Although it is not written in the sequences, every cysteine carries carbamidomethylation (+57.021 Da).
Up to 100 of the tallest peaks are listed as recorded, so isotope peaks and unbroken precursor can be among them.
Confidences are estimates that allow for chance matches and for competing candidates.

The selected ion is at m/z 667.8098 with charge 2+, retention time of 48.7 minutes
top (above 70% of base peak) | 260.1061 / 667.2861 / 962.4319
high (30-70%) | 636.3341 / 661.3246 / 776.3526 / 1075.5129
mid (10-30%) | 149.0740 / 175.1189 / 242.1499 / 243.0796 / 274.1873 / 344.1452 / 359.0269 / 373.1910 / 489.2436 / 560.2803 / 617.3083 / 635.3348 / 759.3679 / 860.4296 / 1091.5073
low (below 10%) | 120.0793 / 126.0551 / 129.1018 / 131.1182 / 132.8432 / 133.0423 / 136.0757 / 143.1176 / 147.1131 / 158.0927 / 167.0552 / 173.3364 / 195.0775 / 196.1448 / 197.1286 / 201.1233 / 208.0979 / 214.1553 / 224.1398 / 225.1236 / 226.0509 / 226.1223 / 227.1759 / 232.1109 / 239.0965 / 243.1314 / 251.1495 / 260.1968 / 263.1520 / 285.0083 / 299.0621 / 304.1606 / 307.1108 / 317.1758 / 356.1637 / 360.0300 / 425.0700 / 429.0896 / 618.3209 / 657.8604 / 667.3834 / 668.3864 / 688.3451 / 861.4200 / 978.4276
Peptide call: LQMWDTAGQER (confident, 99%)
Elemental formula: C56H87N17O19S | Calculated mass: 1333.6085 Da | Precursor error: -2.6 ppm | Backbone bonds with an ion: 8 of 10 | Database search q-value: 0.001 | Protein match: Ras-related protein Rab-26 (RAB26, Q9ULW5) | Location: 115-125 | Measured neutral mass: 1333.605 Da | Residues the ladder does not order: L1-Q2, G8-Q9
Annotated peaks: 158.0927 = y(1)-NH3, 175.1189 = y(1), 214.1553 = a(2), 224.1398 = b(2)-H2O, 225.1236 = b(2)-NH3, 232.1109 = QM-CO internal, 242.1499 = b(2), 260.1061 = QM internal, 304.1606 = y(2), 356.1637 = b(3)-NH3, 373.1910 = b(3), 489.2436 = y(4), 560.2803 = y(5), 661.3246 = y(6), 776.3526 = y(7), 962.4319 = y(8)

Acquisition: Species listed for the study: Homo sapiens and Mus musculus. Proteolytic enzyme: trypsin. Spectrometer: Q Exactive.